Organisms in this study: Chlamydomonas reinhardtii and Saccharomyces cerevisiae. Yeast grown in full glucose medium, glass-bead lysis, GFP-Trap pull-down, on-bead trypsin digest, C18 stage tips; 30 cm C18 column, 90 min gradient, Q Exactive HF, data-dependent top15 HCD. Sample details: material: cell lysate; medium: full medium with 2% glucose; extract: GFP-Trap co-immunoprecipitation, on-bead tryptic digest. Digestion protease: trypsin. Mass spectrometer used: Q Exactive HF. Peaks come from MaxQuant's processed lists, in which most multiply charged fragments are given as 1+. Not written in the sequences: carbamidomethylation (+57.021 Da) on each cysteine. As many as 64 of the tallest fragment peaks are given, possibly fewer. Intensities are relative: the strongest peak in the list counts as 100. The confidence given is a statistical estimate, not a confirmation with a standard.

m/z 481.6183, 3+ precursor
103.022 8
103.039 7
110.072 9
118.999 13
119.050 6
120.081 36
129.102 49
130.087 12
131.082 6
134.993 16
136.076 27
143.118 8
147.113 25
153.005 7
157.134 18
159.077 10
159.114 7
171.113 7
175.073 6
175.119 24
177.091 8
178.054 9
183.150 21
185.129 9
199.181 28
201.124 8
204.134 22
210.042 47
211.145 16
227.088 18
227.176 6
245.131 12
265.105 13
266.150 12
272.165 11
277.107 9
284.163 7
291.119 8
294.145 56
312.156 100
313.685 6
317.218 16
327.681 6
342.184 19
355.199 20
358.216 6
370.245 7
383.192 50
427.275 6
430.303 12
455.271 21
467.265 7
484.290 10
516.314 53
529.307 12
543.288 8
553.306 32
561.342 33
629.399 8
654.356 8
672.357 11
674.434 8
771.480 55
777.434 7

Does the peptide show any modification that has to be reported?
None.

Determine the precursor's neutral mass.
1441.833 Da. Working: subtract the proton mass 1.00728 from the m/z, then multiply by 3.

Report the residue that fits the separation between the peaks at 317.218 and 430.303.
A difference of 113.085 is observed; it matches leucine or isoleucine (L/I), residue mass 113.084.

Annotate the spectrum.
{"147.113": "y1+ +K", "204.134": "y2+ +G", "317.218": "y3+ +I", "159.114": "y3++", "430.303": "y4+ +L", "561.342": "y5+ +M", "674.434": "y6+ +I", "771.480": "y7+ +P", "370.245": "b3+ +KIQ", "484.290": "b4+ +N", "672.357": "b6+ +ST", "129.102": "y1-H2O+", "130.087": "y1-NH3+", "467.265": "b4-NH3+", "553.306": "b5-H2O+", "654.356": "b6-H2O+", "327.681": "b6-H2O++", "342.184": "int. PIM", "358.216": "int. IML", "455.271": "int. PIML"}

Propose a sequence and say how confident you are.
  KIQNSTPIMLIGK - very high, 99%